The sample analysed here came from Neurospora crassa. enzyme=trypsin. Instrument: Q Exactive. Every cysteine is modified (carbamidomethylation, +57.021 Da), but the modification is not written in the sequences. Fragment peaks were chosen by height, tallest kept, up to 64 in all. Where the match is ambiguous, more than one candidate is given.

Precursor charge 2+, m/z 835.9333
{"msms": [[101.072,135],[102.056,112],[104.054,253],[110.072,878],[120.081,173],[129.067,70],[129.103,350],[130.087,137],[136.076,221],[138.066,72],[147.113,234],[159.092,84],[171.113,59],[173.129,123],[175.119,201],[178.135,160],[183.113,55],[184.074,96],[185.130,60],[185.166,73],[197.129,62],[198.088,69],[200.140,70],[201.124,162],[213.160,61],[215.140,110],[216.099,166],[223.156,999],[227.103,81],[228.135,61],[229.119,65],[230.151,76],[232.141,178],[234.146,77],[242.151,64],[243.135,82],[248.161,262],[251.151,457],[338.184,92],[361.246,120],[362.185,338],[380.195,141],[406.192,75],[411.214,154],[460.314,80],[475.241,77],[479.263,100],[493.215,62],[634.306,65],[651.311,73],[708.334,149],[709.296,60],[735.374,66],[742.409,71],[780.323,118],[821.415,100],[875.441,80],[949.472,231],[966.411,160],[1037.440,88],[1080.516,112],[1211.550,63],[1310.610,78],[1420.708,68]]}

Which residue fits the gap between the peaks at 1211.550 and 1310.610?
Observed difference: 99.060. Matching residue: valine (V). Residue mass: 99.068.

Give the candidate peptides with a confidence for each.
1. HIEVGDGLQMMVITK: 99%

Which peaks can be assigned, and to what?
223.156 [a(2)], 110.072 [immonium H], 251.151 [b(2)], 129.103 [y(1)-H2O], 362.185 [b(3)-H2O], 248.161 [y(2)], 104.054 [immonium M], 147.113 [y(1)], 949.472 [b(9)], 201.124 [internal-EV-CO], 411.214 [b(8)²⁺], 708.334 [b(7)], 380.195 [b(3)], 130.087 [y(1)-NH3], 101.072 [immonium Q], 361.246 [y(3)], 102.056 [immonium E], 1080.516 [b(10)], 215.140 [internal-IT], 479.263 [b(4)], 821.415 [b(8)], 243.135 [internal-IE], 460.314 [y(4)], 1310.610 [b(12)], 475.241 [b(9)²⁺], 230.151 [y(2)-H2O], 651.311 [b(6)], 185.166 [internal-VI-CO], 1420.708 [y(13)], 229.119 [internal-EV], 242.151 [internal-LQ], 1211.550 [b(11)], 197.129 [internal-IT-H2O], 213.160 [internal-VI], 171.113 [internal-GL]

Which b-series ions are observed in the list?
b2, b3, b4, b6, b7, b8, b9, b10, b11 and b12.

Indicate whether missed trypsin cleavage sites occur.
No.

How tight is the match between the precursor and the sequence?
The calculated value is m/z 835.9339, and the resulting error is -0.7 ppm.